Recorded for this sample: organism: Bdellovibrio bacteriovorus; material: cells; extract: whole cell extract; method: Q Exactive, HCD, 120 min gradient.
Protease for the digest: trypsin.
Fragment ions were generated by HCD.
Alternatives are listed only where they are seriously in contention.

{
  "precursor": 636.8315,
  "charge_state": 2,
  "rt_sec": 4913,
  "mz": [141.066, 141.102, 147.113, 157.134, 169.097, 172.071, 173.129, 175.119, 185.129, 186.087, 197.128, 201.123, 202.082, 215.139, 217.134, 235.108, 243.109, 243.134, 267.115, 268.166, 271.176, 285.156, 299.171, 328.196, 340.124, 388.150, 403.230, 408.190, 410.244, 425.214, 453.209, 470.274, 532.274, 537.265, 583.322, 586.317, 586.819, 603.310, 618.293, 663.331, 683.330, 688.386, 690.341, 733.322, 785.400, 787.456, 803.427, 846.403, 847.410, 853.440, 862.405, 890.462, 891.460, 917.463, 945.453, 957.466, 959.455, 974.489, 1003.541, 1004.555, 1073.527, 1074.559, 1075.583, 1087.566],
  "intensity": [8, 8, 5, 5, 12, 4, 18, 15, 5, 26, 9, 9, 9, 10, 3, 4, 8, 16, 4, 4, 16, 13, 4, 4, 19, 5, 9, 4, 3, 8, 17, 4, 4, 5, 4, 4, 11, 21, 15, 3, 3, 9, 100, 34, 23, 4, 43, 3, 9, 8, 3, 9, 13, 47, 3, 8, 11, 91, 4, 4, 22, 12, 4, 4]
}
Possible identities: {"GGALGNISAEVER": 0.99}
Mods: none | Molecular formula: C52H89N17O20 | Calculated monoisotopic mass: 1271.6470 Da | Error: +1.2 ppm | Explained intensity: 56% | Taxon: Bdellovibrio bacteriovorus | Observed mass: 1271.648 Da | Order not fixed by the main ion series: G1-A3, V11-E12
Fragment ions: internal AL-CO = 157.134 | internal GN = 172.071 | internal IS-CO = 173.129 | y1 = 175.119 | internal AL = 185.129 | b3 = 186.087 | internal IS = 201.123 | a4 = 271.176 | internal LGN = 285.156 | b4 = 299.171 | y3 = 403.230 | b6-NH3 = 453.209 | y4 = 532.274 | b7 = 583.322 | y5 = 603.310 | y6 = 690.341 | y7 = 803.427 | y8 = 917.463 | y9-NH3 = 957.466 | y9 = 974.489 | y10 = 1087.566